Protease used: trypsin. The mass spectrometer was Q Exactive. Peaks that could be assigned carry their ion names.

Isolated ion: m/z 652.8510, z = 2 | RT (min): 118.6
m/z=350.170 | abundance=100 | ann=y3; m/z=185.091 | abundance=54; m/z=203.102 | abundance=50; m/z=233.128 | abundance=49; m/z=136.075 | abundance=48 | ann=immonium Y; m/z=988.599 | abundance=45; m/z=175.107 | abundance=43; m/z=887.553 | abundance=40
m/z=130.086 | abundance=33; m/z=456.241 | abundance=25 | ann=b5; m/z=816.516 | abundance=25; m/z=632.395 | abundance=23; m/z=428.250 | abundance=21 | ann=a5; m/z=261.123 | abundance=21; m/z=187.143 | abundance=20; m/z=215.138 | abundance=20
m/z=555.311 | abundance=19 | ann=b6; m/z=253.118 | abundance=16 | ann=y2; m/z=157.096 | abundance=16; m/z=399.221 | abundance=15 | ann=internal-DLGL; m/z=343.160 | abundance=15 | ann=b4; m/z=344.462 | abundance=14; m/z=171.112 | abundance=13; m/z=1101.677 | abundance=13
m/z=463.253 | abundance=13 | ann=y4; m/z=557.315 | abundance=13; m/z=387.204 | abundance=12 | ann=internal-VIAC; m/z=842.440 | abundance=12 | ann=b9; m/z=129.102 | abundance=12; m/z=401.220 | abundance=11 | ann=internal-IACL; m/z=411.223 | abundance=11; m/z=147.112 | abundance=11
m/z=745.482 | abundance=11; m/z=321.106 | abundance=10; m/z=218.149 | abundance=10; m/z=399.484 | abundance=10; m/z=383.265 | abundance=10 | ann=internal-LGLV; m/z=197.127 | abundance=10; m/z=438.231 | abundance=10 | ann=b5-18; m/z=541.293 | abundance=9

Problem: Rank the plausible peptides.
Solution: GDLGLVIACLPYA - very high
Likely also present: TTLTAAITTVLAK (2+), giving y1 147.11, b2 203.10, y2 218.15, y6 632.40, y7 745.48, y8 816.52, y9 887.55, y10 988.60, y11 1101.68